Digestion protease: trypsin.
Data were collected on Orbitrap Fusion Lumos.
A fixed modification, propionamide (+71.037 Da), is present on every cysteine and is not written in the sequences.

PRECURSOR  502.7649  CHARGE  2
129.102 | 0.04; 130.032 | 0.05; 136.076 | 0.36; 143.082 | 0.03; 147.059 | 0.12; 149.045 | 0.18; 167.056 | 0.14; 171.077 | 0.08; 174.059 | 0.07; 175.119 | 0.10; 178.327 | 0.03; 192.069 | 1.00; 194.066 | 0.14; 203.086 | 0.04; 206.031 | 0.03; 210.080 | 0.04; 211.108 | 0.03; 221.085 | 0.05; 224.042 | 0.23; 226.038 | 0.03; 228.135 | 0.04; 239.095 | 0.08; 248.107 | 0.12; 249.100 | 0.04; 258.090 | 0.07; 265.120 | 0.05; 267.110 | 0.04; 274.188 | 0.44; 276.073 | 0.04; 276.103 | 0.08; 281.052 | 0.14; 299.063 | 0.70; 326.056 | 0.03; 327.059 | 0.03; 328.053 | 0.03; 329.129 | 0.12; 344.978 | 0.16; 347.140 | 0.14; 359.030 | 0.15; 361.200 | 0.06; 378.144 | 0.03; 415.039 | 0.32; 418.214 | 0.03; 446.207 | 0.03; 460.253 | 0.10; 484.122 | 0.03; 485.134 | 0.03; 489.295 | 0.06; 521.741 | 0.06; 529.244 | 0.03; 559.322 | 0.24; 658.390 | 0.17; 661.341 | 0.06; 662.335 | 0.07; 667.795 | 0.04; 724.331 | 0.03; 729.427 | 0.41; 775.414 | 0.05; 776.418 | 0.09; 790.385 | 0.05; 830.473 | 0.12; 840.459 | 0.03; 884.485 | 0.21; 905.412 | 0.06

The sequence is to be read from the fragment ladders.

The neutral mass of the precursor (m/z 502.7649, 2+) is 1003.515 Da.

y ladder (C-terminus first), start = water + proton (19.018):
y1 175.119: +156.101 = R
y2 274.188: +99.069 = V
y(n) 460.253: +186.065 = possibly W, or A + D, or E + G (order not shown)
y(n) 559.322: +99.069 = V
y(n) 658.390: +99.068 = V
y(n) 729.427: +71.037 = A
y(n) 830.473: +101.046 = T
From the final y ion to the whole peptide (MH+): 174.05 = C(+71.04)

b series read N-terminus first; origin at a proton (1.007):
b2 276.103: +275.096 = possibly C(+71.04) + T, or M(+15.99) + Q (order not shown)
b3 347.140: +71.037 = A
b4 446.207: +99.067 = V

Together the steps give CTAVV<gap 186.065>VR, with each open stretch written as its mass.

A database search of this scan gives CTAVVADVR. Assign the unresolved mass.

Gap 186.065 -> AD (186.064)
Peptide mass: 1003.512 Da (calculated).

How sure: confident, 99%
Peak annotations:
175.119,y1
274.188,y2
460.253,y4
559.322,y5
658.390,y6
729.427,y7
830.473,y8
276.103,b2
347.140,b3
446.207,b4
258.090,b2-H2O
329.129,b3-H2O
147.059,a1
248.107,a2
418.214,a4